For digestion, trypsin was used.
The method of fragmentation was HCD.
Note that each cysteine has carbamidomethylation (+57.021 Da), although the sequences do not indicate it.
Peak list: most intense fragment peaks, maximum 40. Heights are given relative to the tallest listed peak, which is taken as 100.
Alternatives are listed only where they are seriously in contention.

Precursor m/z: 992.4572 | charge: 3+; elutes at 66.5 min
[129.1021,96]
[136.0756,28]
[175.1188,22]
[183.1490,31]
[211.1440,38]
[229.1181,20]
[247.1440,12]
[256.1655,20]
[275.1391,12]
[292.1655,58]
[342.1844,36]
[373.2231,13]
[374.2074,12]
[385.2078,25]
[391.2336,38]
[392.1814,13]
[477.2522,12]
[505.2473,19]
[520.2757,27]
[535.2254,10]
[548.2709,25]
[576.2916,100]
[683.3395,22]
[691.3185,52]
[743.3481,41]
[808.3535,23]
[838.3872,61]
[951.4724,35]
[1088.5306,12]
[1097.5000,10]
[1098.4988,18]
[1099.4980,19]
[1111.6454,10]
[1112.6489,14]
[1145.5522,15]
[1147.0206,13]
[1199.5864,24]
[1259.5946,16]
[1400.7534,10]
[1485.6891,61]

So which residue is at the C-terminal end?
Arginine, R.

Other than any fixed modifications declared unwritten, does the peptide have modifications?
Yes. The peptide carries the following: deamidation on N20.

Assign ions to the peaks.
[(175.1188, "y1"), (576.2916, "y4"), (691.3185, "y5"), (838.3872, "y6"), (951.4724, "y7"), (1088.5306, "y8"), (1145.5522, "y9"), (1259.5946, "y10"), (1485.6891, "y12"), (743.3481, "y12++"), (1098.4988, "y18++"), (1147.0206, "y19++"), (292.1655, "b2"), (391.2336, "b3"), (520.2757, "b4"), (683.3395, "b5"), (275.1391, "b2-NH3"), (373.2231, "b3-H2O"), (374.2074, "b3-NH3"), (183.1490, "int. PI-CO"), (211.1440, "int. PI"), (229.1181, "int. VE"), (342.1844, "int. PIM"), (392.1814, "int. VEY"), (505.2473, "int. YPIM"), (535.2254, "int. PENGH"), (136.0756, "immonium Y")]

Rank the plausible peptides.
- YKVEYPIMYSTDPENGHIFN(+0.98)CIQR [95%]

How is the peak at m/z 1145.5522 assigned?
The ion at m/z 1145.5522 is y9, corresponding to the last 9 residues (GHIFNCIQR), charge 1+.

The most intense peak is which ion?
Identity of m/z 576.2916: y4 - the last 4 residues (CIQR), charge 1+.